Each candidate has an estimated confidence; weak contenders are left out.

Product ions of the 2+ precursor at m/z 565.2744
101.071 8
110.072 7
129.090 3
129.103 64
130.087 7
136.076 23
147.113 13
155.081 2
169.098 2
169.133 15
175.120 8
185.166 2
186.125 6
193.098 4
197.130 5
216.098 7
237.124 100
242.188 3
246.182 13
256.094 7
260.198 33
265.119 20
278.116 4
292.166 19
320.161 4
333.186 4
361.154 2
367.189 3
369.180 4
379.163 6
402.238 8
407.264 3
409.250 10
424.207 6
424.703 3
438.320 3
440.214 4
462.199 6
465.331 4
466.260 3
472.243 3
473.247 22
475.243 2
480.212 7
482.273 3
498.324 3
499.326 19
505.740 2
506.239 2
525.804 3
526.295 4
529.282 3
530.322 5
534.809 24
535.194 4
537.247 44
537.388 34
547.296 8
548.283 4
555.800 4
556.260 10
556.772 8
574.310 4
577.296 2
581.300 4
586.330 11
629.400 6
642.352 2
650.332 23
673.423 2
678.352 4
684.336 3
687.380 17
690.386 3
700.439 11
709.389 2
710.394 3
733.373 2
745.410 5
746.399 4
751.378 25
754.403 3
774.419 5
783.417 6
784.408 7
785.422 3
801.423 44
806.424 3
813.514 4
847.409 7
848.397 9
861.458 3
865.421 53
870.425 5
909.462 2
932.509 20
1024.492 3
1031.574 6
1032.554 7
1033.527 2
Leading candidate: TYNTLGM[Oxidation]GTR
Confidence in the match: tentative
Alternative assignments: TYNTIGM[Oxidation]GTR (tentative)
The sequence fits with Ile and with Leu.
Peak annotations for the first candidate: 175.120 -> y1, 333.186 -> y3, 537.247 -> y5, 650.332 -> y6, 751.378 -> y7, 865.421 -> y8, 265.119 -> b2, 379.163 -> b3, 480.212 -> b4, 473.247 -> y5-CH4SO, 586.330 -> y6-CH4SO, 687.380 -> y7-CH4SO, 733.373 -> y7-H2O, 367.189 -> y7-H2O 2+, 801.423 -> y8-CH4SO, 847.409 -> y8-H2O, 848.397 -> y8-NH3, 424.207 -> y8-H2O 2+, 424.703 -> y8-NH3 2+, 505.740 -> y9-H2O 2+, 361.154 -> b3-H2O, 462.199 -> b4-H2O, 237.124 -> a2, 556.260 -> precursor-H2O 2+, 136.076 -> imm. Y, 506.239 -> y9-H2O 2+ isotope

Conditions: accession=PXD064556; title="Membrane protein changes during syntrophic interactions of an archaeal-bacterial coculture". The study covers Nitratidesulfovibrio vulgaris str. Hildenborough and Methanococcus maripaludis S2. Sample conditions: treatment: monoculture; material: whole cells; medium: CCMA medium, anaerobic, 37 °C; time: stationary phase. The protease used was trypsin. How were the spectra acquired? On Orbitrap Exploris 480, using HCD.